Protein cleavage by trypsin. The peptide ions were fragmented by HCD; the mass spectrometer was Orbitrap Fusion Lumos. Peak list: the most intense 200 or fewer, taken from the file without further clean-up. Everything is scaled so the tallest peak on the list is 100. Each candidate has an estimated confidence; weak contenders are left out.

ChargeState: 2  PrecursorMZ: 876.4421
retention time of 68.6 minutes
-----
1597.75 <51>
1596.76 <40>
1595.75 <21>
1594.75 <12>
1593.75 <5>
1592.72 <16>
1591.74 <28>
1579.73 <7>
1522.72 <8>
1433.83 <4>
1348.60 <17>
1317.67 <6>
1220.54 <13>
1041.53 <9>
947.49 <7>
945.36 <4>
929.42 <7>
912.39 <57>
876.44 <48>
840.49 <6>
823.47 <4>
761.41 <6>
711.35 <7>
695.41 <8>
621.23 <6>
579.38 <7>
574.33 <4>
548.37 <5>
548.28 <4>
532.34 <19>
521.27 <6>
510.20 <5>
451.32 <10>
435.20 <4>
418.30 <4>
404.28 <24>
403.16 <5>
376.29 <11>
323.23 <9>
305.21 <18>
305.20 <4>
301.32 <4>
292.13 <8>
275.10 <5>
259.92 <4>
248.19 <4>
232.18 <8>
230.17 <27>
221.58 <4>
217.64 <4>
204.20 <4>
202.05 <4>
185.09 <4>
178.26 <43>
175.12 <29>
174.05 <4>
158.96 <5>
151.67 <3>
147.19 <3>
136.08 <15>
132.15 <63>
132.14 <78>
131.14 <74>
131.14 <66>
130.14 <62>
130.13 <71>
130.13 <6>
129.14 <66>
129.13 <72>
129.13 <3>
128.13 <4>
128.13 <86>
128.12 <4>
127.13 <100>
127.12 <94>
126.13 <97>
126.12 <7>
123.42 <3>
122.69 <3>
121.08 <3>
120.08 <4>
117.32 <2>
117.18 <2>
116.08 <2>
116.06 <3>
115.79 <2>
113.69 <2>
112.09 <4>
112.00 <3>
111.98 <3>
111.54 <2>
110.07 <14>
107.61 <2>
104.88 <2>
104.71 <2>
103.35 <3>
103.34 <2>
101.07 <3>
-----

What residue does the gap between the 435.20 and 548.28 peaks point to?
The distance between the peaks is 113.08, which fits the residue mass of leucine or isoleucine (L/I), 113.08.

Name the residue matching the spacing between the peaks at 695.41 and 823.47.
Difference 128.06, in line with glutamine (Q) (residue mass 128.06).

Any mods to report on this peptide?
Affirmative: a TMTpro tag on the N-terminus and dioxidation on W5.

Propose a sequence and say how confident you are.
(+304.21)-VQYQW(+31.99)YLMER, probability 0.90

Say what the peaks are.
| m/z | ion |
|---|---|
| 175.12 | y_1+ |
| 435.20 | y_3+ |
| 548.28 | y_4+ |
| 711.35 | y_5+ |
| 929.42 | y_6+ |
| 1220.54 | y_8+ |
| 1348.60 | y_9+ |
| 404.28 | b_1+ |
| 532.34 | b_2+ |
| 695.41 | b_3+ |
| 823.47 | b_4+ |
| 1041.53 | b_5+ |
| 1317.67 | b_7+ |
| 912.39 | y_6-NH3+ |
| 376.29 | a_1+ |
| 510.20 | int(YQW(+31.99)) |
| 101.07 | imm. Q |
| 112.09 | imm. R-NH3 |
| 136.08 | imm. Y |
| 305.21 | cleaved tag |
| 126.12 | reporter |
| 126.13 | reporter |
| 127.12 | reporter |
| 127.13 | reporter |
| 128.12 | reporter |
| 128.13 | reporter |
| 128.13 | reporter |
| 129.13 | reporter |
| 129.13 | reporter |
| 129.14 | reporter |
| 130.13 | reporter |
| 130.13 | reporter |
| 130.14 | reporter |
| 131.14 | reporter |
| 131.14 | reporter |
| 132.14 | reporter |
| 132.15 | reporter |

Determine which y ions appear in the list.
y1, y3, y4, y5, y6, y8 and y9.

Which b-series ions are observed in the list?
b1, b2, b3, b4, b5 and b7.

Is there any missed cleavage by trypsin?
No missed sites.